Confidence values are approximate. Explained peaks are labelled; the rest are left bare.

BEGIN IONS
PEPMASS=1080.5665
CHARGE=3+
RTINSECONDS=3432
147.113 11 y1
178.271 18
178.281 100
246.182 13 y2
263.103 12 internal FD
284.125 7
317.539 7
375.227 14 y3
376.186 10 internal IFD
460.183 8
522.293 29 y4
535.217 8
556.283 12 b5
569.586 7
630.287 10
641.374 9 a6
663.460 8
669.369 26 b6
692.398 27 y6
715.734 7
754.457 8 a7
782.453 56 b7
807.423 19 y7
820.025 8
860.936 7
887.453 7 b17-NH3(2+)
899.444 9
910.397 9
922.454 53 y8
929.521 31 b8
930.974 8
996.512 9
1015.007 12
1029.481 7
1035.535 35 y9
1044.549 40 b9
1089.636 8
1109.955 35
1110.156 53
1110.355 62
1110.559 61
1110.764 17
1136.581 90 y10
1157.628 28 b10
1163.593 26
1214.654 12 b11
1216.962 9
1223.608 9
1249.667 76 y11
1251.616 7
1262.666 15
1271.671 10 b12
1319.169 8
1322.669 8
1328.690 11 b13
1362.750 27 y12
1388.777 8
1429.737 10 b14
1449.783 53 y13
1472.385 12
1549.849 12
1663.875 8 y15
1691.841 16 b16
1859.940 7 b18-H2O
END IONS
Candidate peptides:
  GERNVLIFDLGGGTFDVSILTIDDGIFEVK 0.99
Modified residues: none
Monoisotopic mass: 3238.6762 Da
Error: +0.5 ppm
Share of listed intensity explained: 56%
Backbone bonds with an ion: 24 of 29
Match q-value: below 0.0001
Measured neutral mass: 3238.678 Da
Stretches of unproven order: G1-V5, G25-I26

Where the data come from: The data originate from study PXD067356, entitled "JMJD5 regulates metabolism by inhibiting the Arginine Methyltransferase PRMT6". Organisms in this study: Homo sapiens and Mus musculus. Sample details: genotype: JMJD5 catalytically dead mutant. The peptides come from proteins digested with trypsin. Data were collected with HCD fragmentation on Orbitrap Fusion Lumos.